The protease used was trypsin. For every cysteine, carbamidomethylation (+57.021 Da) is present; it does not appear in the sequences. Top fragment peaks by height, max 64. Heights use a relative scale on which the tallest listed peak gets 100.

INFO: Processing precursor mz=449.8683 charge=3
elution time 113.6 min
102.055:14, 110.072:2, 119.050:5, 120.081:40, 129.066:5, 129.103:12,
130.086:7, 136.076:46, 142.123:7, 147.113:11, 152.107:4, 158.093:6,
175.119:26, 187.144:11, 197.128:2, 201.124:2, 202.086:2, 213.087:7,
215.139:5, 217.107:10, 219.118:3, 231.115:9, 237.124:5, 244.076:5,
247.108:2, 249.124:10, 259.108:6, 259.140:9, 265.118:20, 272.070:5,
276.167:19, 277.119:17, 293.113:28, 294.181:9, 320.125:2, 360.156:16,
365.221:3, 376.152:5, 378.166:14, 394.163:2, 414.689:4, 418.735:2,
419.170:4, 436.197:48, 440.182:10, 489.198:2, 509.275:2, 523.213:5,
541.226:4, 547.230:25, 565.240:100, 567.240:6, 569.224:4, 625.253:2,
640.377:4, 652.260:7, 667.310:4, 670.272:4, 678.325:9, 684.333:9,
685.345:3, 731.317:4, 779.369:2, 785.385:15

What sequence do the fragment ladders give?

The precursor appears at m/z 449.8683 with charge 3+; its neutral mass is 1346.583 Da.

The y ions, taken from the C-terminus, build up from water plus a proton (19.018):
y1 175.119: +156.101 = R
y2 276.167: +101.048 = T
y3 436.197: +160.030 = C(+57.02)
y4 565.240: +129.043 = E
y5 678.325: +113.085 = L/I
y6 779.369: +101.044 = T
Mass difference, last y ion to MH+: 568.22 = an open gap

In the b series, reading runs from the N-terminus and begins at a proton (1.007):
b2 293.113: +292.106 = maybe E + Y; order not shown
b3 440.182: +147.069 = F
b4 569.224: +129.042 = E
b5 670.272: +101.048 = T

The steps fix {292.106}FETLECTR, where a mass stands for residues that they leave open. I and L are not distinguished.

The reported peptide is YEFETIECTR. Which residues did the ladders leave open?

292.106: YE, 292.106 by calculation
Its calculated mass is 1346.581 Da, and the precursor gives 1346.583.

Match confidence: 99%
Fragment ions: y1 = 175.119, y2 = 276.167, y3 = 436.197, y4 = 565.240, y5 = 678.325, y6 = 779.369, b2 = 293.113, b3 = 440.182, b4 = 569.224, b5 = 670.272, y1-NH3 = 158.093, y2-NH3 = 259.140, y3-NH3 = 419.170, y4-H2O = 547.230, b5-H2O = 652.260, a2 = 265.118, a4 = 541.226, internal-TI-CO = 187.144, internal-TI-H2O = 197.128, internal-TI = 215.139, internal-EF-CO = 249.124, internal-EF-H2O = 259.108, internal-EF = 277.119, internal-FET-H2O = 360.156, internal-FET = 378.166, imm(E) = 102.055, imm(F) = 120.081, imm(Y) = 136.076